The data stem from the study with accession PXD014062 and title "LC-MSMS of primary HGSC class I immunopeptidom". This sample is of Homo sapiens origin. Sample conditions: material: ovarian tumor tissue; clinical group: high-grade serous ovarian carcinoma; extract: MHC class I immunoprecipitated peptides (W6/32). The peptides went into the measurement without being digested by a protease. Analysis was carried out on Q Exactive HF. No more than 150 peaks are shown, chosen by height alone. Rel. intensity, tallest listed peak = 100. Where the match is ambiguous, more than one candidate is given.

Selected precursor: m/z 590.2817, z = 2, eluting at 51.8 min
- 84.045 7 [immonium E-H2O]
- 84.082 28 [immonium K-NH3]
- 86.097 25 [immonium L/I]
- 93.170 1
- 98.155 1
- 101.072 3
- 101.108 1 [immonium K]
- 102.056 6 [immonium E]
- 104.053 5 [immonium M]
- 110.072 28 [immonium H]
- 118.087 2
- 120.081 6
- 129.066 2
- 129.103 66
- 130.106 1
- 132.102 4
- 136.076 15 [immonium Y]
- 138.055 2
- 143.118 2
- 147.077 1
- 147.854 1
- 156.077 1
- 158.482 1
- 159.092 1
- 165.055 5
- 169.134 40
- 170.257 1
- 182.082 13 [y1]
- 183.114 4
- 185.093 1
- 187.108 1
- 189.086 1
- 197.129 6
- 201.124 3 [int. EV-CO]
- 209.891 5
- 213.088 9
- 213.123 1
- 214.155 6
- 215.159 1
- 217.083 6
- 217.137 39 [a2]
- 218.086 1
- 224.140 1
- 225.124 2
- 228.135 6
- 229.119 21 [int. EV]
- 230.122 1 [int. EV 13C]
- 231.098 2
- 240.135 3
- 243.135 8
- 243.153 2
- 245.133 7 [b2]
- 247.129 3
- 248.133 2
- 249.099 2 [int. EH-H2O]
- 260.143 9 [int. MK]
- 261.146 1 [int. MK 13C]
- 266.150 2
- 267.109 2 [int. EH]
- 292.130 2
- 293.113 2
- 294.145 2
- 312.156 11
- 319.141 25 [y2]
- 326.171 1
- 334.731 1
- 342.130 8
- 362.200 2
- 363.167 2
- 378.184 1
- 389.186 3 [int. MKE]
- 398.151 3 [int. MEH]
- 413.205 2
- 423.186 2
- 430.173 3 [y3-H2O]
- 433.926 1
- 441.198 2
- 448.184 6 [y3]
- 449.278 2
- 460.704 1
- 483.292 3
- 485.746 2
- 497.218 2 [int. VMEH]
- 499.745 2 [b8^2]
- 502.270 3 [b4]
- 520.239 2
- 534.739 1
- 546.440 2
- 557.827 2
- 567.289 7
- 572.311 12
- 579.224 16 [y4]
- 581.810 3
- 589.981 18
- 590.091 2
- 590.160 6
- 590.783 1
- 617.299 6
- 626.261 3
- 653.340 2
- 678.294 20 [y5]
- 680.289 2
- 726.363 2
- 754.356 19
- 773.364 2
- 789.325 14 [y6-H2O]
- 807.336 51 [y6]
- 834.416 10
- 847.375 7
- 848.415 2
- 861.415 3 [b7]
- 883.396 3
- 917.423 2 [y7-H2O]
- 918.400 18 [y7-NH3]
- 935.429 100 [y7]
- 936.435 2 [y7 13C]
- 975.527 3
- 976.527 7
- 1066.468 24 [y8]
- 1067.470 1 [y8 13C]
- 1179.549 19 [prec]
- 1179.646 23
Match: LMKEVMEHY, 0.99
Chemical formula: C52H82N12O15S2; Mass error: +2.1 ppm; Bonds covered: 8 of 8; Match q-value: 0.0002; Protein match: Procollagen-lysine,2-oxoglutarate 5-dioxygenase 2 (PLOD2, O00469); Residues: 92-100; Species: Homo sapiens